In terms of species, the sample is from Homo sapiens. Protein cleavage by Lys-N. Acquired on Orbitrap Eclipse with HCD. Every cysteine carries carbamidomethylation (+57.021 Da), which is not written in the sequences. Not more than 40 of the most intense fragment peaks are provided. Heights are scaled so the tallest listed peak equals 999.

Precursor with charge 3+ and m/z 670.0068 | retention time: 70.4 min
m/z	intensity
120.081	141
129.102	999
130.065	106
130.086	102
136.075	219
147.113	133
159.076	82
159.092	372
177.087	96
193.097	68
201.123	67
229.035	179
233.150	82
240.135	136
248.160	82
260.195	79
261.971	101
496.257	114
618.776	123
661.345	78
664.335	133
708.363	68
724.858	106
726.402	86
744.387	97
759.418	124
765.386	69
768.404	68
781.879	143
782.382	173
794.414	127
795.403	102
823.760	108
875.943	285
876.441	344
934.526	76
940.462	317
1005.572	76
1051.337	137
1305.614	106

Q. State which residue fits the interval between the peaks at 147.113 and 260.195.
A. A gap of 113.082 fits leucine or isoleucine (L/I), residue mass 113.084.

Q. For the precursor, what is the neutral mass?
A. 2006.999 Da, where the mass equals 3 times (m/z − 1.00728).

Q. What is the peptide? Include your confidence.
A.
1. KEYTAGREADDIVNWLK, 0.99

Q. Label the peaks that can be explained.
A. y1 = 147.113, y2 = 260.195, y12^2+ = 708.363, y14^2+ = 794.414, y15^2+ = 875.943, y16^2+ = 940.462, b11^2+ = 618.776, b13^2+ = 724.858, b14^2+ = 781.879, y1-18 = 129.102, y1-17 = 130.086, b2-18 = 240.135, precursor-17^3+ = 664.335, imm(Y) = 136.075, imm(W) = 159.092, b14^2+ isotope = 782.382, y15^2+ isotope = 876.441

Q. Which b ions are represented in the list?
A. b11, b13 and b14.

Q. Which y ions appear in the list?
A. y1, y2, y12, y14, y15 and y16.

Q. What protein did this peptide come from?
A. Protein disulfide-isomerase (P4HB, P07237), residues 114 to 130.

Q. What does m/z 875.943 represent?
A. That's y15^2+ at m/z 875.943, in other words the last 15 residues (YTAGREADDIVNWLK), charge 2+.